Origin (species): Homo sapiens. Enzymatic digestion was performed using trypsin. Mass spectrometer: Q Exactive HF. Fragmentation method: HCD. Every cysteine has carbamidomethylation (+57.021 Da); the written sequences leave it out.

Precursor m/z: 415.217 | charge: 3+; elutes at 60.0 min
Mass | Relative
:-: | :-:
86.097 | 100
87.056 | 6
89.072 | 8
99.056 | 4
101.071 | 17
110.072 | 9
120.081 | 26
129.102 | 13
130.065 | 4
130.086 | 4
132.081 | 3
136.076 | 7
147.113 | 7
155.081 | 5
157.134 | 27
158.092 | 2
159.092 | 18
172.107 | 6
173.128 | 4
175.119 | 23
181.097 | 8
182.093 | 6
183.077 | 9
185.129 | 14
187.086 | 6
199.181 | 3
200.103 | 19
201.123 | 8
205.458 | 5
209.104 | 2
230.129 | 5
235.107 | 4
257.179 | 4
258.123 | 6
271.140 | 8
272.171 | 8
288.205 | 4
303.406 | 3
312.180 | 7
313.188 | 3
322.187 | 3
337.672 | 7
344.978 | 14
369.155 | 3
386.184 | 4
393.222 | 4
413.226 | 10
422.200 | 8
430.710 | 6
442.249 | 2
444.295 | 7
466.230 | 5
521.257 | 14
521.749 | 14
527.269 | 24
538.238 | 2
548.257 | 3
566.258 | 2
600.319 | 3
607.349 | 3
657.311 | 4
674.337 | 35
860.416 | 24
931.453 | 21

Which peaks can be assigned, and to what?
mz,ion
175.119,y1
312.180,y2
413.226,y3
527.269,y4
674.337,y5
337.672,y5++
860.416,y6
430.710,y6++
931.453,y7
466.230,y7++
185.129,b2
313.188,b3
158.092,y1-NH3
657.311,y5-NH3
422.200,y6-NH3++
521.257,y8-H2O++
521.749,y8-NH3++
157.134,a2
172.107,internal AQ-CO
200.103,internal AQ
230.129,internal AW-CO
258.123,internal AW
271.140,internal AQA
386.184,internal QAW
86.097,immonium L/I
87.056,immonium N
101.071,immonium Q
110.072,immonium H
120.081,immonium F
159.092,immonium W

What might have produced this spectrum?
LAQAWFNTHR
Confidence: almost certain

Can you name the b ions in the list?
b2 and b3.

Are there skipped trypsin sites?
No, none.

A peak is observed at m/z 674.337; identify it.
m/z 674.337 is y5: the last 5 residues (FNTHR), charge 1+.

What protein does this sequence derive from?
PAT complex subunit CCDC47 (CCDC47, Q96A33), residues 163 to 172.